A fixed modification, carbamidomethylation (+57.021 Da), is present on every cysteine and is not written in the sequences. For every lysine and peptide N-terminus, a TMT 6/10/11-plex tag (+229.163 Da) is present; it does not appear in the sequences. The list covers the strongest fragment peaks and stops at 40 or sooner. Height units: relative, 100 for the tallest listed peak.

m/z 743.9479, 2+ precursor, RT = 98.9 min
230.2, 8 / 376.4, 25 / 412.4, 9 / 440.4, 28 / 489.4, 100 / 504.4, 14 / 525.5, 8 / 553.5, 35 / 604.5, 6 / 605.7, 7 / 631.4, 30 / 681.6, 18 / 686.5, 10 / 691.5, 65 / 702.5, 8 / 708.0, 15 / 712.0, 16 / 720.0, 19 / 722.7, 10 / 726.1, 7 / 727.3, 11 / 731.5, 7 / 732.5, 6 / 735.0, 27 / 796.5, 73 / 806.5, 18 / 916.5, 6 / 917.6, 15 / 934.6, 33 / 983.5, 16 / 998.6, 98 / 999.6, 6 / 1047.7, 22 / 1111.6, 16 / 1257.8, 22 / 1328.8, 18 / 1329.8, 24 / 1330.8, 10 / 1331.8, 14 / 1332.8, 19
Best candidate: PLIQDSDLK
How sure: secure
Lower-ranked matches: n/a
Modified residues: only the fixed ones
Formula: C61[13C]8H117N13[15N]2O20
Monoisotopic mass: 1485.8808 Da
Precursor mass error: +0.3 ppm
Intensity explained: 68%
Bonds covered: 7 of 8
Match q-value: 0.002
Organism: Homo sapiens
Neutral mass: 1485.881 Da
Ion assignments: 376.4 y1 | 412.4 a2 | 440.4 b2 | 489.4 y2 | 525.5 a3 | 553.5 b3 | 604.5 y3 | 681.6 b4 | 691.5 y4 | 735.0 prec-H2O 2+ | 796.5 b5 | 806.5 y5 | 916.5 y6-H2O | 917.6 y6-NH3 | 934.6 y6 | 998.6 b7 | 999.6 b7 iso1 | 1047.7 y7 | 1111.6 b8

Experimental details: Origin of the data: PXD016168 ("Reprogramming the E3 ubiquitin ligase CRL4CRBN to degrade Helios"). In terms of species, the sample is from Homo sapiens. The digesting enzyme was trypsin. Fragment spectra were generated by CID and measured on Orbitrap Fusion Lumos. Fragment masses are of low resolution, good to about 0.5 m/z.